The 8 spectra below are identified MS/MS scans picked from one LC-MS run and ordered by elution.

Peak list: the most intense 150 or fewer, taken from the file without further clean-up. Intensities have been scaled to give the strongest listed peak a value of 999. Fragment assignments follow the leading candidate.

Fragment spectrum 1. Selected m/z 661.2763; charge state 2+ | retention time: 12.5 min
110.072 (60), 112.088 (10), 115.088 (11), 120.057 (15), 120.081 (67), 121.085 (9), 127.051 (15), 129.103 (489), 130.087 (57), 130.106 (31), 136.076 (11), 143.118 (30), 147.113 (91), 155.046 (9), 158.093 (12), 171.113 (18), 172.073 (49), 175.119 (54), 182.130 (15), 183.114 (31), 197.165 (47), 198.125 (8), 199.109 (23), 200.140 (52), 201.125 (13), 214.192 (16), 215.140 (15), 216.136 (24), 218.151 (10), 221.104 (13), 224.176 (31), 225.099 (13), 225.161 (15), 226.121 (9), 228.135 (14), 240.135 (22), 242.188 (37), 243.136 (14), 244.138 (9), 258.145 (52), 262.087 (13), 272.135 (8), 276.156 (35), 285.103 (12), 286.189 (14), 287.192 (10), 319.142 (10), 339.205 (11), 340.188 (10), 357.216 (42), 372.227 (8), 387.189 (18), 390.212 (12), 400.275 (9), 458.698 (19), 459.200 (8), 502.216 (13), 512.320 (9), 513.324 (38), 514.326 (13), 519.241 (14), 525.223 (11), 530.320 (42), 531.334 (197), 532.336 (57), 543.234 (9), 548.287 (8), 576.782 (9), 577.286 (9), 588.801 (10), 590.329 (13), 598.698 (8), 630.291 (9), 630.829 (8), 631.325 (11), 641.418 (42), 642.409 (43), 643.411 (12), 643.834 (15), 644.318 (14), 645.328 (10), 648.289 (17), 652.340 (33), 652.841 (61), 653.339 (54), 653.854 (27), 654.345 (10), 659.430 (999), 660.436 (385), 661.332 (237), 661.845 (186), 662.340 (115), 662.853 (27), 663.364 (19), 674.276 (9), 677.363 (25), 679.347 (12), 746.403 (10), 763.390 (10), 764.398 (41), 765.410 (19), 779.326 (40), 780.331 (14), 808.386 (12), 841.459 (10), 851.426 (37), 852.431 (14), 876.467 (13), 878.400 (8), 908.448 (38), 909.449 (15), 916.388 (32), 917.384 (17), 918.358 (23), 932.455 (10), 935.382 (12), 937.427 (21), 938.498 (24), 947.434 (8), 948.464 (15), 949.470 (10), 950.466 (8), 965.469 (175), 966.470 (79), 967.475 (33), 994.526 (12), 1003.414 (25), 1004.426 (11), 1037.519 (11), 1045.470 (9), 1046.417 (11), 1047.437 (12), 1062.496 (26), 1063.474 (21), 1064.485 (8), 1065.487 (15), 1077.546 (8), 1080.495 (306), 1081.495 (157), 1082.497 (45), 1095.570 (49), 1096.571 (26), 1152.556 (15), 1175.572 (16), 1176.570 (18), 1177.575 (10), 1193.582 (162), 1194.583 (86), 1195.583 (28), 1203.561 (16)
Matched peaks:
147.113  y1
276.156  y2
519.241  y4
648.289  y5
779.326  y6
916.388  y7
458.698  y7^2
1003.414  y8
502.216  y8^2
172.073  b2
319.142  b3
543.234  b5
674.276  b6
918.358  b8
1046.417  b9
129.103  y1-18
130.087  y1-17
258.145  y2-18
387.189  y3-17
155.046  b2-17
525.223  b5-18
110.072  immonium H
120.081  immonium F
121.085  immonium F isotope
130.106  y1-18 isotope
459.200  y7^2 isotope
780.331  y6 isotope
917.384  y7 isotope
1004.426  y8 isotope
Peptide candidates:
1. GNFSHMEDQEK, 90%
Mods: none
Theoretical neutral mass: 1320.5405 Da

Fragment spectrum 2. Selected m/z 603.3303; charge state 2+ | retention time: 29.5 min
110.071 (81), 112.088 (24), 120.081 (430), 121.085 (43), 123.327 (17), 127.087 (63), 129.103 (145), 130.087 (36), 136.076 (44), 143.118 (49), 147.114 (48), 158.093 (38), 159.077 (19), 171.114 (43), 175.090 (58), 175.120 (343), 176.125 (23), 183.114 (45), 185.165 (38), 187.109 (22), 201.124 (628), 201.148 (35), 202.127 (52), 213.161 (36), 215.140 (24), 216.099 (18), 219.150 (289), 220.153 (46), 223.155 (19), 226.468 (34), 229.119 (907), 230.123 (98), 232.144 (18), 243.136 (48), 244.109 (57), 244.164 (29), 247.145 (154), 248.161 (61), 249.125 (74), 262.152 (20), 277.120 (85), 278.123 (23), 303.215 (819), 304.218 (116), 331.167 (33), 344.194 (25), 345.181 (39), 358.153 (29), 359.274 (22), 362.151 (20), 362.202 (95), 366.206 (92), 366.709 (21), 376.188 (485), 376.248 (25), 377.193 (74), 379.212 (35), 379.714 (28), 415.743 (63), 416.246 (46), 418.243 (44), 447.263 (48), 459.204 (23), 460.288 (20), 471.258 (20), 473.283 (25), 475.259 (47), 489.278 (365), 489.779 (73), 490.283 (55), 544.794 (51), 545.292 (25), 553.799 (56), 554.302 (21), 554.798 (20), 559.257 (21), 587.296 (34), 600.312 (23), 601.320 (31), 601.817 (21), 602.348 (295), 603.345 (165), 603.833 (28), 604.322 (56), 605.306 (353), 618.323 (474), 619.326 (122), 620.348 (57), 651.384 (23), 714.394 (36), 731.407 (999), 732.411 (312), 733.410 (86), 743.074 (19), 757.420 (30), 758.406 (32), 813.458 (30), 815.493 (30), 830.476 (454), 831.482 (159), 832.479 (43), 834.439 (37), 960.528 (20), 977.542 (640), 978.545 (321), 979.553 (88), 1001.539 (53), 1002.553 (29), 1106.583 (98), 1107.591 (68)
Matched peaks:
175.120  y1
303.215  y2
418.243  y3
489.278  y4
618.323  y5
731.407  y6
366.206  y6^2
830.476  y7
415.743  y7^2
977.542  y8
1106.583  y9
553.799  y9^2
229.119  b2
376.188  b3
475.259  b4
158.093  y1-17
600.312  y5-18
960.528  y8-17
544.794  y9-18^2
201.124  a2
447.263  a4
185.165  int VL-28
213.161  int VL
215.140  int LE-28
219.150  int FV-28
243.136  int LE
247.145  int FV
249.125  int EF-28
277.120  int EF
112.088  immonium R-17
120.081  immonium F
121.085  immonium F isotope
176.125  y1 isotope
202.127  a2 isotope
220.153  int FV-28 isotope
230.123  b2 isotope
278.123  int EF isotope
304.218  y2 isotope
366.709  y6^2 isotope
377.193  b3 isotope
416.246  y7^2 isotope
490.283  y4 isotope
545.292  y9-18^2 isotope
554.302  y9^2 isotope
554.798  y9^2 2nd isotope
619.326  y5 isotope
732.411  y6 isotope
733.410  y6 2nd isotope
831.482  y7 isotope
832.479  y7 2nd isotope
978.545  y8 isotope
979.553  y8 2nd isotope
1107.591  y9 isotope
Peptide candidates:
1. VEFVLEADKR, 99%
Mods: none
Theoretical neutral mass: 1204.6452 Da

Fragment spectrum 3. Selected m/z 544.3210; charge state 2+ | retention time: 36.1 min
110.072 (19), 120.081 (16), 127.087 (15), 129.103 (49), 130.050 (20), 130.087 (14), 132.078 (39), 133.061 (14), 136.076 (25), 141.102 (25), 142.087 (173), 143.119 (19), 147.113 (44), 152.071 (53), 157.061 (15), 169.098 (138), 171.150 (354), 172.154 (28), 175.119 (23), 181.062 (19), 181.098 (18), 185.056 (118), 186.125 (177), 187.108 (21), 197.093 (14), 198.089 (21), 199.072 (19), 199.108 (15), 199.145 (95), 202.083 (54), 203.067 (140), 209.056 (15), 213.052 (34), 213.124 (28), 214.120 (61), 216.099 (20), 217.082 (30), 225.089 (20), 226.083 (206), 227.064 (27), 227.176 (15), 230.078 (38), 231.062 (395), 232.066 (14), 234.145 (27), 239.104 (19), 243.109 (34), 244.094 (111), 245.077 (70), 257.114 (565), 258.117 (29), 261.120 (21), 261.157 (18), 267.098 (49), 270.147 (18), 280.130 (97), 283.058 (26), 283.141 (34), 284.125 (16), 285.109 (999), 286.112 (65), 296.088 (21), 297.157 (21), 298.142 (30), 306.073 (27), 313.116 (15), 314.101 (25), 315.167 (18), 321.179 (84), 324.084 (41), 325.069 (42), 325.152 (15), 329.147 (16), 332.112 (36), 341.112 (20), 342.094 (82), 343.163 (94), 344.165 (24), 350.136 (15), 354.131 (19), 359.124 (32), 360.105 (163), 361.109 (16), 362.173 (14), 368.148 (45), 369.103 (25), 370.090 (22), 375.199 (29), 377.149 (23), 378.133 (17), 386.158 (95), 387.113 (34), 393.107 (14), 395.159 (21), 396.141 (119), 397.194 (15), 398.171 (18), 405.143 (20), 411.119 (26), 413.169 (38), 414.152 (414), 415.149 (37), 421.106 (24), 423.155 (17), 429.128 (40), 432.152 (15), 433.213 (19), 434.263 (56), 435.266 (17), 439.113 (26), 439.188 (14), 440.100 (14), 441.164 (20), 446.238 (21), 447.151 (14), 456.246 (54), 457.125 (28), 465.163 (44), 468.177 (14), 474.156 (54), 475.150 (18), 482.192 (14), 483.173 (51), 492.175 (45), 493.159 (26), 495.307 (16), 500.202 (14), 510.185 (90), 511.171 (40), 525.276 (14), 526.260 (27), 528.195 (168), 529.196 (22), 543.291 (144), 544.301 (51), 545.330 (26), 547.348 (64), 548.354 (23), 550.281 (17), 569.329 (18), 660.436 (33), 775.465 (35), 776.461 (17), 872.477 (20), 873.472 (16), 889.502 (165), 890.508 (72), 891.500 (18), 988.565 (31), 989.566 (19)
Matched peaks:
147.113  y1
234.145  y2
321.179  y3
434.263  y4
547.348  y5
660.436  y6
775.465  y7
889.502  y8
988.565  y9
199.145  b2
129.103  y1-18
130.087  y1-17
872.477  y8-17
171.150  a2
172.154  a2 isotope
435.266  y4 isotope
548.354  y5 isotope
776.461  y7 isotope
890.508  y8 isotope
989.566  y9 isotope
Peptide candidates:
1. VVNDILLSSK, 90%
Mods: none
Theoretical neutral mass: 1086.6285 Da

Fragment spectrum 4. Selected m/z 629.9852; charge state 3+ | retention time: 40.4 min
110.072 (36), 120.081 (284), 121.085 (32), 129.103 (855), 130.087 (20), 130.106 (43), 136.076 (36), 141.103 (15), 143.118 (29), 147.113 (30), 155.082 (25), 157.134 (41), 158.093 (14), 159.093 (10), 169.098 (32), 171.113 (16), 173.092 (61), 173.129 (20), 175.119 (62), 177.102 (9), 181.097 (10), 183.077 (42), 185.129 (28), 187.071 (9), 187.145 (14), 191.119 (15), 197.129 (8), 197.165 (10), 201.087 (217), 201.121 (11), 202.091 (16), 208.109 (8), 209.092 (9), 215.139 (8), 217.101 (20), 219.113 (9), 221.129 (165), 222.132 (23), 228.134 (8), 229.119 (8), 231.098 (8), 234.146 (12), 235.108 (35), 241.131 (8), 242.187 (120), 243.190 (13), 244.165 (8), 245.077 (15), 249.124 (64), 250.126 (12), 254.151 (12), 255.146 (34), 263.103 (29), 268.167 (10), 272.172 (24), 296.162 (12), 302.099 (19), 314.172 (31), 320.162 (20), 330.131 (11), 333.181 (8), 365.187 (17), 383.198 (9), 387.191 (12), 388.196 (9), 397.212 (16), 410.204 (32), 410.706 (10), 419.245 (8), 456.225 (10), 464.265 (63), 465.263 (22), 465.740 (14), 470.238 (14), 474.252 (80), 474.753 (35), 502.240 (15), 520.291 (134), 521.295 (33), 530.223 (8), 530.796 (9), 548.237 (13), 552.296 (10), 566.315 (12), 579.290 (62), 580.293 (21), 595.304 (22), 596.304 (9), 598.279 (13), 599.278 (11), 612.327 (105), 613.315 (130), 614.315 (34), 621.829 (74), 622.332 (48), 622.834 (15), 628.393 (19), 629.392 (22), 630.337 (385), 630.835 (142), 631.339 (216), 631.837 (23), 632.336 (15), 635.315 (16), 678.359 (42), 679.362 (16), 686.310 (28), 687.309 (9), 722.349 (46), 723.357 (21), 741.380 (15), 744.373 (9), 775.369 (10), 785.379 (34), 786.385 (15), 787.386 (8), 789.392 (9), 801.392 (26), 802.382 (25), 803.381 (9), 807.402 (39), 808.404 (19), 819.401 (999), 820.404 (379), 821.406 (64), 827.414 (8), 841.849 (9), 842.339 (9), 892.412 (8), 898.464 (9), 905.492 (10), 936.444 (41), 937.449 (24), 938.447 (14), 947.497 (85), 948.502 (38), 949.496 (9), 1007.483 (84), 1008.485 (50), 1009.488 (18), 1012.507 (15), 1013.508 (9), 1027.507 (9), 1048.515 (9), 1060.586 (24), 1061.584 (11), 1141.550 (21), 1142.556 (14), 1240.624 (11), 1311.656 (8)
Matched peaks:
147.113  y1
333.181  y3
470.238  y4
686.310  y6
785.379  y7
898.464  y8
1012.507  y9
1141.550  y10
1240.624  y11
1311.656  y12
185.129  b2
129.103  y1-18
130.087  y1-17
268.167  b3-18
157.134  a2
110.072  immonium H
120.081  immonium F
121.085  immonium F isotope
130.106  y1-18 isotope
687.309  y6 isotope
786.385  y7 isotope
787.386  y7 2nd isotope
1013.508  y9 isotope
1142.556  y10 isotope
Peptide candidates:
1. IATSGFAVENIVSEHGEK, 90%
Mods: none
Theoretical neutral mass: 1886.9374 Da

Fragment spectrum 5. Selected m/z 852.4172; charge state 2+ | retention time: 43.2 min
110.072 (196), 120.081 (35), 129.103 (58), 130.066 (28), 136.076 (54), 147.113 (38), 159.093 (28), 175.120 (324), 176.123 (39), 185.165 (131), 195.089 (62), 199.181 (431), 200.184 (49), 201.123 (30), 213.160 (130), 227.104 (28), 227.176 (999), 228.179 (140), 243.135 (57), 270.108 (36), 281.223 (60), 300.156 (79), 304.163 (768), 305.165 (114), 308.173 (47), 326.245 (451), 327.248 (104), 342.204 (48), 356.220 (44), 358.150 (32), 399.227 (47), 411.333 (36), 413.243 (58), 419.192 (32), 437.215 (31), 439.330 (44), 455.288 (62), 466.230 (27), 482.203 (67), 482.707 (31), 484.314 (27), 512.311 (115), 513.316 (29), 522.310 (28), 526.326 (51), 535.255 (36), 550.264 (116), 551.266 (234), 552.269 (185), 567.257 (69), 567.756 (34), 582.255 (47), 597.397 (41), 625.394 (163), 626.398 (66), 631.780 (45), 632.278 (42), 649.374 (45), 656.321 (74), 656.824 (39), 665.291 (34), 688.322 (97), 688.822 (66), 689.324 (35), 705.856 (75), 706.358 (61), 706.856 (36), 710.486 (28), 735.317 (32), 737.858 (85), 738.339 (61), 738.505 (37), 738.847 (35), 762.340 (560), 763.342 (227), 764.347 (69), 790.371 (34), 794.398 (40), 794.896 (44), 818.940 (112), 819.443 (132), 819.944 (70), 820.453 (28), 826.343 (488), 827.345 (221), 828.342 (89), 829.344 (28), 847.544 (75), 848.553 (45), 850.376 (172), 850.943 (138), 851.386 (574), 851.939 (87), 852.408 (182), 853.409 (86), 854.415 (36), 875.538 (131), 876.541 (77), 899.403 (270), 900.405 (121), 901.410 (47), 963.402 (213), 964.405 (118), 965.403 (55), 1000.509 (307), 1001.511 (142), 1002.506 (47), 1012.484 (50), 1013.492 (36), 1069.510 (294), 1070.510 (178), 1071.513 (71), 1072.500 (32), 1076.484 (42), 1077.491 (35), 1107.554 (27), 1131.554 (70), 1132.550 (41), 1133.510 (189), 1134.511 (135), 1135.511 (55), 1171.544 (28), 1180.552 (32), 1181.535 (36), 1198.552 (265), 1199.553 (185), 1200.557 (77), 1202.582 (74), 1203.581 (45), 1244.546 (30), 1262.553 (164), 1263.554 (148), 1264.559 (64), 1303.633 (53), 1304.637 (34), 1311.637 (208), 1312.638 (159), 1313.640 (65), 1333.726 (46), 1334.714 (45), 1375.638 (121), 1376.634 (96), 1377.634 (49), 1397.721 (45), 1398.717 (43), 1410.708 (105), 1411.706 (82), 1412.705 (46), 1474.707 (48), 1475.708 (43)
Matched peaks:
175.120  y1
304.163  y2
790.371  y7
1000.509  y9
1131.554  y10
1202.582  y11
1303.633  y12
270.108  b3-18
1311.637  b13-18
176.123  y1 isotope
305.165  y2 isotope
1001.511  y9 isotope
1002.506  y9 2nd isotope
1132.550  y10 isotope
1203.581  y11 isotope
1304.637  y12 isotope
1312.638  b13-18 isotope
1313.640  b13-18 2nd isotope
Peptide candidates:
1. EASLTAMPLSAEQAER, 85%
2. EASLTAMPISAEQAER, 5%
Mods: none
Theoretical neutral mass: 1702.8196 Da
Probably mixed in: ILVIEGLHPM(ox)YDER (2+, m/z 850.94): b2 227.176, b3 326.245, y3 419.192, b4 439.330, y4 582.255, b6 625.394, y6 826.343, b8 875.538, y7 963.402, y8 1076.484, y9 1133.510, y10 1262.553, y11 1375.638, b12 1397.721, y12 1474.707

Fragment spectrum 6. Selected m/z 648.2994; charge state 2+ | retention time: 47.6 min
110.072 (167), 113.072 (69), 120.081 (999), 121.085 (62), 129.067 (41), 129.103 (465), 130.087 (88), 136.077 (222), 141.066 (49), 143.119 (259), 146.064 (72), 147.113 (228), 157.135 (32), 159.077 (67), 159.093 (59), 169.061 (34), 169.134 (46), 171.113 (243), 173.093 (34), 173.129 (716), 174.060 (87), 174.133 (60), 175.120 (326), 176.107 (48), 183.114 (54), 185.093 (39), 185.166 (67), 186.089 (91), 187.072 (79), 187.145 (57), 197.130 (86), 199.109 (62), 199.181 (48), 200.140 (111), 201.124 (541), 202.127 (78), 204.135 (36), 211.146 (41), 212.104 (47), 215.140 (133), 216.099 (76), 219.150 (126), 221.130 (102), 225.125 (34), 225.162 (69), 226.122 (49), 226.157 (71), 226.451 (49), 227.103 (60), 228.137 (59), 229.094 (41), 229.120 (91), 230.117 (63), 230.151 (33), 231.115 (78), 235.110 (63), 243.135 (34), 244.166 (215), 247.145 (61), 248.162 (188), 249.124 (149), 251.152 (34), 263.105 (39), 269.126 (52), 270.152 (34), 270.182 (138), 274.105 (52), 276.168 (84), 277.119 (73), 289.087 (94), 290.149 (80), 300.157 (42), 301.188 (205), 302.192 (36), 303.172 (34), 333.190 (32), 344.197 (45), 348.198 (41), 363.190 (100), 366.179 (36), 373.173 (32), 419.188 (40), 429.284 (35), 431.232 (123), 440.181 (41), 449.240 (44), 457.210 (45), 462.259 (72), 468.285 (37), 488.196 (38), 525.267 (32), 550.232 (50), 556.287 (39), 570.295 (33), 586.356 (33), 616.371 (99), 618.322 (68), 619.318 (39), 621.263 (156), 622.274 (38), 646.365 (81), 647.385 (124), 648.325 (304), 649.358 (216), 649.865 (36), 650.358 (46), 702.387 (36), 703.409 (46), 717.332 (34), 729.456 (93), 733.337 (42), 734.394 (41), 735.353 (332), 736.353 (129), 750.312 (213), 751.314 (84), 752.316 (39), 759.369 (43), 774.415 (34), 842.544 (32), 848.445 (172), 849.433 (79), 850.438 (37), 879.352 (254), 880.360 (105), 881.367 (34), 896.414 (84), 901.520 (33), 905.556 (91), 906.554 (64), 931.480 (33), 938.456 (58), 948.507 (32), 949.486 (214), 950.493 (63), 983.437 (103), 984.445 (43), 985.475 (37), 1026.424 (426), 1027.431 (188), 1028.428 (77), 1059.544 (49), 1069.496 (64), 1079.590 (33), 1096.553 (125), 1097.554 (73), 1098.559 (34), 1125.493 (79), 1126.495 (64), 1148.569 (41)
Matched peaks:
175.120  y1
290.149  y2
419.188  y3
550.232  y4
621.263  y5
750.312  y6
879.352  y7
440.181  y7^2
1026.424  y8
1125.493  y9
171.113  b2
270.182  b3
143.119  a2
120.081  immonium F
121.085  immonium F isotope
751.314  y6 isotope
752.316  y6 2nd isotope
880.360  y7 isotope
881.367  y7 2nd isotope
1027.431  y8 isotope
1028.428  y8 2nd isotope
1126.495  y9 isotope
Peptide candidates:
1. GLVFEEAMEDR, 99%
Mods: none
Theoretical neutral mass: 1294.5864 Da
Probably mixed in: SLFTISGEVDTK (2+, m/z 648.84): y1 147.113, b2 201.124, y2 248.162, y3 363.190, b4 449.240, y4 462.259, y6 648.325, b6 649.358, y7 735.353, y8 848.445, y9 949.486, y10 1096.553

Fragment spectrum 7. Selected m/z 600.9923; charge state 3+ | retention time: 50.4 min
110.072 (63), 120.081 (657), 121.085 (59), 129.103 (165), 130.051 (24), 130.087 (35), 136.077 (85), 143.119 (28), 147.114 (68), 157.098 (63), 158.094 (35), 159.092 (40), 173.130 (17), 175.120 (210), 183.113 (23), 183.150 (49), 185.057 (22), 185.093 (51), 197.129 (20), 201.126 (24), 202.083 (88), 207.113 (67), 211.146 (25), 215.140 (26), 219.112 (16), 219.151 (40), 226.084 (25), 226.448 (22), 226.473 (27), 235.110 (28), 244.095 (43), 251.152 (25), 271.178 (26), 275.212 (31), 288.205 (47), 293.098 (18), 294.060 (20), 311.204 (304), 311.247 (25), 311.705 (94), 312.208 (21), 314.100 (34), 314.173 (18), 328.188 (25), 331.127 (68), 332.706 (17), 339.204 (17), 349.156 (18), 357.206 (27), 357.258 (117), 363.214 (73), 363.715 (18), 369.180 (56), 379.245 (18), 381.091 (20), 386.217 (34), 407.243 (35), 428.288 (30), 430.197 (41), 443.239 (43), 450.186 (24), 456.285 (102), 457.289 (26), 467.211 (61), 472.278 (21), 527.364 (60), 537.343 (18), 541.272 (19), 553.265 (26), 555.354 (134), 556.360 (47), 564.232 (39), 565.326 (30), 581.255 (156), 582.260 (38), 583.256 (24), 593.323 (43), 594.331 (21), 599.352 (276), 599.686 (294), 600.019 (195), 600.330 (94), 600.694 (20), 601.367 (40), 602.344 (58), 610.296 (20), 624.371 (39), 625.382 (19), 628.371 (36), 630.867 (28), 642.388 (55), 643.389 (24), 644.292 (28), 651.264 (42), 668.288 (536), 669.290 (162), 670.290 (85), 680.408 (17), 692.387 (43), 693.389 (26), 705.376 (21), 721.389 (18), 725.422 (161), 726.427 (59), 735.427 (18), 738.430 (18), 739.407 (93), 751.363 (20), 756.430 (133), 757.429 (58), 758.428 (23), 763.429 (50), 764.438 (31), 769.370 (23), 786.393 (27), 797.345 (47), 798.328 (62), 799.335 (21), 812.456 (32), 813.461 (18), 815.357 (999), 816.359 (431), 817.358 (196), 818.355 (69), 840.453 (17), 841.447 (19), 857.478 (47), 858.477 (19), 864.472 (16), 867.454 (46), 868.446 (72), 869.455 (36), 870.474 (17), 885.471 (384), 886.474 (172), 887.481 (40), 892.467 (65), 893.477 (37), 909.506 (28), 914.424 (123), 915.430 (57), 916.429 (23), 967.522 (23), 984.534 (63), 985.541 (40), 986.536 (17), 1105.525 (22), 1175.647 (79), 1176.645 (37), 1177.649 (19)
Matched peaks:
147.114  y1
472.278  y4
628.371  y6
725.422  y7
363.214  y7^2
812.456  y8
909.506  y9
157.098  b2
407.243  b4
593.323  b5
692.387  b6
763.429  b7
892.467  b8
130.087  y1-17
129.103  a2
379.245  a4
565.326  a5
864.472  a8
110.072  immonium H
159.092  immonium W
363.715  y7^2 isotope
594.331  b5 isotope
693.389  b6 isotope
726.427  y7 isotope
764.438  b7 isotope
813.461  y8 isotope
893.477  b8 isotope
Peptide candidates:
1. GVLHWVAEPSPGVDPLK, 90%
Mods: none
Theoretical neutral mass: 1799.9570 Da

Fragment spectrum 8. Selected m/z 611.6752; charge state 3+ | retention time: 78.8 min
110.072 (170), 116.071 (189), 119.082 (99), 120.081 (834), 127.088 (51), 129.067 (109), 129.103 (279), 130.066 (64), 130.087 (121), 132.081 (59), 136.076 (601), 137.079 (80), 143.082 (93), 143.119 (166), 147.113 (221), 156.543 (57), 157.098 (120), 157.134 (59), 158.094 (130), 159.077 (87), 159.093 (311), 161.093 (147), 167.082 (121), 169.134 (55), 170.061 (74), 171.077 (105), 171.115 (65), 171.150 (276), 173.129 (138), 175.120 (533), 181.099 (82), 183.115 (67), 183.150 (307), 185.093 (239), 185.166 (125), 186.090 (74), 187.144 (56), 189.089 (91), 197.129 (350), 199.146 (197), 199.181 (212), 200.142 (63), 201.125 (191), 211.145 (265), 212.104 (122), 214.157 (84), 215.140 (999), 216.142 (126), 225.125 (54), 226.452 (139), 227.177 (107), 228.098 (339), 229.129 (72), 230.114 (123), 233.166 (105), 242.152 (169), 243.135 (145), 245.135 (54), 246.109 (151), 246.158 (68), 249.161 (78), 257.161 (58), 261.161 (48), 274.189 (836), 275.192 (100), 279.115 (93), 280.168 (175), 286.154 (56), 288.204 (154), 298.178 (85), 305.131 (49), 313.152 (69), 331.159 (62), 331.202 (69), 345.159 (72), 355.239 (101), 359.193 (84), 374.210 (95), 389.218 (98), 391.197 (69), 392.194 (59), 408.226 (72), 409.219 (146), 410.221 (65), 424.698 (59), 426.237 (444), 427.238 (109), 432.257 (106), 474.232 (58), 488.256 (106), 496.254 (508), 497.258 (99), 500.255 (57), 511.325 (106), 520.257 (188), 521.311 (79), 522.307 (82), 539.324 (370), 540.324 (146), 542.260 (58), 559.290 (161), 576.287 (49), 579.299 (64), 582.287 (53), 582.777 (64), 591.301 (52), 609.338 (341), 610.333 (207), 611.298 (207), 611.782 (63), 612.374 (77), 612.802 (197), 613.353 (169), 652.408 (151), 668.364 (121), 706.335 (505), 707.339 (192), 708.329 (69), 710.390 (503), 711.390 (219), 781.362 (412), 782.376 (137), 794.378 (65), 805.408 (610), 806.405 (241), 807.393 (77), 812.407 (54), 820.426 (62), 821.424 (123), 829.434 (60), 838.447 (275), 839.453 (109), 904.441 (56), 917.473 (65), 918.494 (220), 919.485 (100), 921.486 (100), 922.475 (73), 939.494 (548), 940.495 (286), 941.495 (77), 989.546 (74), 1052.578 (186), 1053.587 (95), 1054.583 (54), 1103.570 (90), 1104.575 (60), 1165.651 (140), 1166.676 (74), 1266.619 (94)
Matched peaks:
175.120  y1
246.158  y2
409.219  y3
496.254  y4
609.338  y5
710.390  y6
838.447  y7
939.494  y8
1052.578  y9
243.135  b2
668.364  b6
158.094  y1-17
229.129  y2-17
392.194  y3-17
821.424  y7-17
921.486  y8-18
922.475  y8-17
225.125  b2-18
215.140  a2
280.168  int IPS-18
298.178  int IPS
426.237  int PSLQ
539.324  int PSLQL
652.408  int PSLQLI
136.076  immonium Y
137.079  immonium Y isotope
216.142  a2 isotope
410.221  y3 isotope
427.238  int PSLQ isotope
497.258  y4 isotope
540.324  int PSLQL isotope
711.390  y6 isotope
839.453  y7 isotope
940.495  y8 isotope
941.495  y8 2nd isotope
1053.587  y9 isotope
1054.583  y9 2nd isotope
Peptide candidates:
1. EIPSLQLITQTLSYAR, 99%
Mods: none
Theoretical neutral mass: 1832.0044 Da
Probably mixed in: STGLPLYNAIVWMDVR (3+, m/z 612.32): b2 189.089, b3 246.109, y2 274.189, b4 359.193, y3 389.218, y4 520.257, y5 706.335, y6 805.408, b9 917.473, y7 918.494, y9 1103.570

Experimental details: Proteins were cut into peptides with trypsin. Ions fragmented via HCD.